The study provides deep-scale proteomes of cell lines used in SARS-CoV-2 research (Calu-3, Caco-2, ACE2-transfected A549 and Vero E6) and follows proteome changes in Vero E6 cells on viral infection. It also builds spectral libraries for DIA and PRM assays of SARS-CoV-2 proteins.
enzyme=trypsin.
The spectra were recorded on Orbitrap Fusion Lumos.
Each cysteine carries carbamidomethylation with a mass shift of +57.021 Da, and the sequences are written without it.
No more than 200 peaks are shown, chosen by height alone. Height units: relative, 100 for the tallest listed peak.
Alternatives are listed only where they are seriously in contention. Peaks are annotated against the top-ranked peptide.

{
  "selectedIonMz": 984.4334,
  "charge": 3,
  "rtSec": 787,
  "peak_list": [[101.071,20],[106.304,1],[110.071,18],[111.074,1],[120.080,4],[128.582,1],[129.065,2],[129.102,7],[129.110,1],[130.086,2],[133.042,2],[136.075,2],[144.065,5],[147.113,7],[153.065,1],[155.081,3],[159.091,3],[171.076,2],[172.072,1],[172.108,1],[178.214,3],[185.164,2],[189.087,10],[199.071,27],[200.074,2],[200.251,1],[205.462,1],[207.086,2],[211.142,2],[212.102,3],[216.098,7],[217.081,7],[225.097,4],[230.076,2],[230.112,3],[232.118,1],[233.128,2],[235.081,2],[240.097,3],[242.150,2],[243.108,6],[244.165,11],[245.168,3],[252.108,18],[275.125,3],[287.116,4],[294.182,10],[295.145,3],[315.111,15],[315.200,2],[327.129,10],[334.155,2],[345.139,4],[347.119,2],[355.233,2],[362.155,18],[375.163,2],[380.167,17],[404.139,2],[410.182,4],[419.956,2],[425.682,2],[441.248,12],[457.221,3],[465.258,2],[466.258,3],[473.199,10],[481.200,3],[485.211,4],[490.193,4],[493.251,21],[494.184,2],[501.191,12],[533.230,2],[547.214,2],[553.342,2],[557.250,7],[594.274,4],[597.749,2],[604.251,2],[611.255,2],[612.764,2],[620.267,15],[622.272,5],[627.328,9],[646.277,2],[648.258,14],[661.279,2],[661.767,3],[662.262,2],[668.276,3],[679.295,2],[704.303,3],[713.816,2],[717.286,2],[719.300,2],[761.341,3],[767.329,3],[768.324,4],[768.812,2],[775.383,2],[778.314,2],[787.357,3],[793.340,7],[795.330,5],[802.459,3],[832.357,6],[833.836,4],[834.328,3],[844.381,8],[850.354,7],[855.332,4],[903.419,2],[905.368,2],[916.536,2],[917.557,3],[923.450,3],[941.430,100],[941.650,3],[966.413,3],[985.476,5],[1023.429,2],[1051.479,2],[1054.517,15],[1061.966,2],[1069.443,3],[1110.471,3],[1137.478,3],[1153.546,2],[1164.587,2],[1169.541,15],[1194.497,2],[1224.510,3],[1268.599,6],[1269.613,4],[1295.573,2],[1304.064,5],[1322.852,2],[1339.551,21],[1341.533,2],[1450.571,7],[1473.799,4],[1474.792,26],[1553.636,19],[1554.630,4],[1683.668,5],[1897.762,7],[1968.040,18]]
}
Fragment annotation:
y1: 147.113
y2: 294.182
y3: 441.248
y4: 627.328
y5: 787.357
y6: 844.381
y7: 941.430
y8: 1054.517
y9: 1169.541
y10: 1268.599
y18 2+: 1061.966
y22 2+: 1304.064
b2: 217.081
b3: 345.139
b8: 966.413
b9: 1023.429
b10: 1137.478
b11: 1194.497
b11 2+: 597.749
b12 2+: 646.277
b15: 1683.668
b17: 1897.762
y1-H2O: 129.102
y1-NH3: 130.086
y22-NH3 2+: 1295.573
b2-H2O: 199.071
b3-H2O: 327.129
b13-NH3 2+: 719.300
b15-NH3 2+: 833.836
a2: 189.087
internal-PGC: 315.111
internal-PYN: 375.163
internal-GCW: 404.139
internal-PSYH: 485.211
internal-PYND: 490.193
internal-CWF: 494.184
internal-PGCW: 501.191
internal-PSYHH: 622.272
internal-PGCWF: 648.258
internal-PSYHHG: 679.295
internal-PGCWFF: 795.330
imm. Q: 101.071
imm. H: 110.071
imm. F: 120.080
imm. C(cam): 133.042
imm. Y: 136.075
imm. W: 159.091
imm. H 13C: 111.074
b2-H2O 13C: 200.074
y10 13C: 1269.613
Peptide call: DTQPSYHHGNGPYNDVDIPGCWFFK - 99%
Modifications: only the fixed ones
Calculated monoisotopic mass: 2950.2769 Da
Mass error: +0.5 ppm
Explained intensity: 49%
Bond coverage: 18 of 24
Neutral mass: 2950.278 Da